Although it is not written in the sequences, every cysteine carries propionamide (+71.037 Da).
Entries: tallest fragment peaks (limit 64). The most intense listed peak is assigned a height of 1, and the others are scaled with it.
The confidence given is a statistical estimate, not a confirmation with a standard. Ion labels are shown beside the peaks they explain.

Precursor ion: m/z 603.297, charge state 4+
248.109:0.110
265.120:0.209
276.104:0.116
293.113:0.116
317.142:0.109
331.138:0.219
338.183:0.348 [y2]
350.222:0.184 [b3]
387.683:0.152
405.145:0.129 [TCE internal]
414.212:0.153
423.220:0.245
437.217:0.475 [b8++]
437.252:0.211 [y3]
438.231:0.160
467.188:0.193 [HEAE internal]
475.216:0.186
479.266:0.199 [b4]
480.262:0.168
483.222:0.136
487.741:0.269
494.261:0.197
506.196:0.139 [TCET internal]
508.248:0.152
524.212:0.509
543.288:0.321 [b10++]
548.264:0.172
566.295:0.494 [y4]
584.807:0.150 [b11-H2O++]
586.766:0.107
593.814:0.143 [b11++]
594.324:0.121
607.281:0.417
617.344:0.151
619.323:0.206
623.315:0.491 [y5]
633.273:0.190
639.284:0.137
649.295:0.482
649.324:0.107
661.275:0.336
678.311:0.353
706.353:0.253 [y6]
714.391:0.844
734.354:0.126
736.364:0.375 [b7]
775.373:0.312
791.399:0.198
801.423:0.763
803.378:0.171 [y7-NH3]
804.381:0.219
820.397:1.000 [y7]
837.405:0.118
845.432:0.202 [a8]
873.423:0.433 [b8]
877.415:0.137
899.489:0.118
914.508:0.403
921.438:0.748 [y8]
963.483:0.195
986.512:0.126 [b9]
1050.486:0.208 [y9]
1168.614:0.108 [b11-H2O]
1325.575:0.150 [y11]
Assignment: VLHEAEGHIVTCETNT(-h2o)GEVYR
Probability correct: 90%
Modifications: dehydration on T16 | Chemical formula: C103H160N30O35S | Calculated mass: 2409.1383 Da | Intensity explained: 43% | Cleavages seen: 15 of 20 | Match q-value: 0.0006 | Protein match: Small nuclear ribonucleoprotein Sm D3 (SNRPD3, P62318) | Protein's organism: Homo sapiens | Order taken from the database: V1-H3, A5-G7, Y20-R21

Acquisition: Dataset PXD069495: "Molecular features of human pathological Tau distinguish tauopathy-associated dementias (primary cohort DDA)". Biological source: Homo sapiens. The sample: material: cerebral cortex; clinical group: chronic traumatic encephalopathy; extract: sarkosyl-insoluble fraction. Cleaved with trypsin. The spectra were recorded on timsTOF Pro.